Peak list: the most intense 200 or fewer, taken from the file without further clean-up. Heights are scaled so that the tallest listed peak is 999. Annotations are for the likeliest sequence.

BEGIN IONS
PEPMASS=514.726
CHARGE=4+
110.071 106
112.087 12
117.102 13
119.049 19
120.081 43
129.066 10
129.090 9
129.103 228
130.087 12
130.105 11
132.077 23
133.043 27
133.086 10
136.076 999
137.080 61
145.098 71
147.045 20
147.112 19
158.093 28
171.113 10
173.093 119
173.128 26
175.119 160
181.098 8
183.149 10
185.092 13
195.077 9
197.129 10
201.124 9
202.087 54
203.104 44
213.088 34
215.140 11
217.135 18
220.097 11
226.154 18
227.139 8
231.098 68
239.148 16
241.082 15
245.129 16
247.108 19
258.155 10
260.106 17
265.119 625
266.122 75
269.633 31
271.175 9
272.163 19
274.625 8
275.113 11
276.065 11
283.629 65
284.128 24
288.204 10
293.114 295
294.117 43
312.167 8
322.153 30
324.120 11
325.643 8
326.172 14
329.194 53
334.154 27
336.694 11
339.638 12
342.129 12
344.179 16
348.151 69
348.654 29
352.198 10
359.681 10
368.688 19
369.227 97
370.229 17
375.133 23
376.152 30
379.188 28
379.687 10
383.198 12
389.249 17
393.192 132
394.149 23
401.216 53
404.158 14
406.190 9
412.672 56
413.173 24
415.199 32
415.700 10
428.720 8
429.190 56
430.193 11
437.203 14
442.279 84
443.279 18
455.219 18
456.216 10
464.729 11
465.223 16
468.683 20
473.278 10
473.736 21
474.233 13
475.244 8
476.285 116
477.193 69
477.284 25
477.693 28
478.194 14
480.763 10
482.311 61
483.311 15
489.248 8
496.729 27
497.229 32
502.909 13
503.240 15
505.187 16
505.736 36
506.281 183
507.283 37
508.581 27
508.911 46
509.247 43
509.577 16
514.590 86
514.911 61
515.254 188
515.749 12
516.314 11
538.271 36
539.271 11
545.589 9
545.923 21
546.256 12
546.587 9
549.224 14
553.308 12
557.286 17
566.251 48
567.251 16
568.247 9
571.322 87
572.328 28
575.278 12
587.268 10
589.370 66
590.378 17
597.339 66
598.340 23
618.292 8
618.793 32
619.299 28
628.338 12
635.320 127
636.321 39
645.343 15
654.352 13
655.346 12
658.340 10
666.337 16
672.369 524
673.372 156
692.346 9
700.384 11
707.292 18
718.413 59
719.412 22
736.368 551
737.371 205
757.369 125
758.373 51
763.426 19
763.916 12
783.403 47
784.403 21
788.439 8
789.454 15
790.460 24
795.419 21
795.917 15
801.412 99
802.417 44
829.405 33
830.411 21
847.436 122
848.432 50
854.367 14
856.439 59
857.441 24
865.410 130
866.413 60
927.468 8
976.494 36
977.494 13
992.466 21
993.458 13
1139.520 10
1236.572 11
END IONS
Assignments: 110.07 -> Imm-H, 112.09 -> Imm-R-17, 120.08 -> Imm-F, 133.04 -> Imm-C(cam), 136.08 -> Imm-Y, 137.08 -> Imm-Y isotope, 158.09 -> y1-17, 175.12 -> y1, 383.20 -> y3-18, 401.22 -> y3, 406.19 -> y6-18^2+, 415.20 -> y6^2+, 415.70 -> y6^2+ isotope, 429.19 -> YQH internal, 430.19 -> YQH internal isotope, 496.73 -> y7^2+, 497.23 -> y7^2+ isotope, 508.91 -> y11^3+, 509.25 -> y11^3+ isotope, 538.27 -> y4, 539.27 -> y4 isotope, 618.79 -> y9^2+, 619.30 -> y9^2+ isotope, 666.34 -> y5, 829.41 -> y6, 830.41 -> y6 isotope, 992.47 -> y7, 1139.52 -> y8, 1236.57 -> y9
Best candidate: NC(cam)EQC(cam)KPFYYQHPER 99%
Molecular formula: C89H126N26O27S2; Share of listed intensity explained: 21%; Bond coverage: 9 of 14; From protein: Laminin subunit beta-1 (LAMB1, P07942); Protein's organism: Homo sapiens; Observed mass: 2054.875 Da; Order not fixed by the main ion series: N1-Q4, C5-K6, P13-E14

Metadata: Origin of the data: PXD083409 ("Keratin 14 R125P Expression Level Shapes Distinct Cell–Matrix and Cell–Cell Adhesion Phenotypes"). Species sampled: Homo sapiens. Digest: trypsin. What were the spectra measured on? Q Exactive HF.